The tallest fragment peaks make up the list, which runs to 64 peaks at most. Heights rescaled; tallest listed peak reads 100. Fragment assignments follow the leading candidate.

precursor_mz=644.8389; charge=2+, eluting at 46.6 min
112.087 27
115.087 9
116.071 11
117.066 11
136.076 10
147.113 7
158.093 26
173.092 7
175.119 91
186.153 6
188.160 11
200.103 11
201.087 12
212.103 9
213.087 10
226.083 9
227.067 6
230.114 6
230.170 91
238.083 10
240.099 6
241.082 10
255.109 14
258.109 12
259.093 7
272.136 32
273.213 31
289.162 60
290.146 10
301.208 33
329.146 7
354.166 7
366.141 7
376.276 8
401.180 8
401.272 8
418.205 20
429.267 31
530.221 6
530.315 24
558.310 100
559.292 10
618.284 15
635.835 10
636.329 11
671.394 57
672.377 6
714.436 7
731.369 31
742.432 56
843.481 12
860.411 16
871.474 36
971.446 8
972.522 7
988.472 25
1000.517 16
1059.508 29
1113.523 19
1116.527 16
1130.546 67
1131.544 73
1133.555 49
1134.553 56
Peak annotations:
- Imm-R-NH3, 112.09
- y1-NH3, 158.09
- int. AQ[+0.9840]-CO, 173.09
- y1, 175.12
- int. AQ[+0.9840], 201.09
- int. QE-CO, 230.11
- intact tag, 230.17
- int. QE-H2O, 240.10
- int. Q[+0.9840]E-H2O, 241.08
- int. QE, 258.11
- int. Q[+0.9840]E, 259.09
- y2-NH3, 272.14
- a1, 273.21
- y2, 289.16
- b1, 301.21
- y3-NH3, 401.18
- a2, 401.27
- y3, 418.21
- b2, 429.27
- y4-NH3, 530.22
- a3, 530.32
- b3, 558.31
- y5, 618.28
- precursor-H2O++, 635.84
- precursor-NH3++, 636.33
- b4, 671.39
- a5, 714.44
- y6, 731.37
- b5, 742.43
- a6, 843.48
- y7, 860.41
- b6, 871.47
- y8-NH3, 971.45
- a7, 972.52
- y8, 988.47
- b7, 1000.52
Rank 1: [+229.1629]-AQEIAQ[+0.9840]ENR, 99%
Mods: a TMT 6/10/11-plex tag on the N-terminus and deamidation on Q6; Formula: C50[13C]4H90N15[15N]O20; Calculated monoisotopic mass: 1287.6622 Da; Precursor error: +0.8 ppm; Bonds covered: 8 of 8; From protein: Probable methylcrotonoyl-CoA carboxylase beta chain, mitochondrial (Mccc2, Q9V9A7); Protein positions: 155-163; Protein's organism: Drosophila melanogaster; Observed mass: 1287.663 Da; Order not fixed by the main ion series: none

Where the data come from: The sample comes from Drosophila melanogaster. Digestion was done with trypsin. Fragmentation = HCD.